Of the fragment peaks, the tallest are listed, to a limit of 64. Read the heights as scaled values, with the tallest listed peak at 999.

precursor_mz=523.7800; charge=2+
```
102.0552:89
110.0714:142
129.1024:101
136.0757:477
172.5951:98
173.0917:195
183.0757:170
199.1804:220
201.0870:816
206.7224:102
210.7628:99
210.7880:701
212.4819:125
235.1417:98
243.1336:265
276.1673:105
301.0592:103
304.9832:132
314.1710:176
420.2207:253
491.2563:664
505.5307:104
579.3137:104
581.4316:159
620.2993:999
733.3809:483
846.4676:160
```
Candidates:
1. EALLEAGSTR	firm
Modified residues: none
Calculated mass: 1045.5404 Da
Precursor error: +4.8 ppm
From protein: Swarming motility protein SwrC (swrC, O31501)
Location: 971-980
Taxon: Bacillus subtilis
Assigned peaks: {"620.2993": "y6", "201.0870": "b2", "491.2563": "y5", "733.3809": "y7", "243.1336": "int. LE", "420.2207": "y4", "173.0917": "a2", "314.1710": "b3", "183.0757": "b2-H2O", "846.4676": "y8", "276.1673": "y2", "102.0552": "a1"}

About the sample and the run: Sampled organism(s): Bacillus subtilis subsp. subtilis str. 168. Experimental condition: strain: 168. Protease used: trypsin. Instrument used: Q Exactive.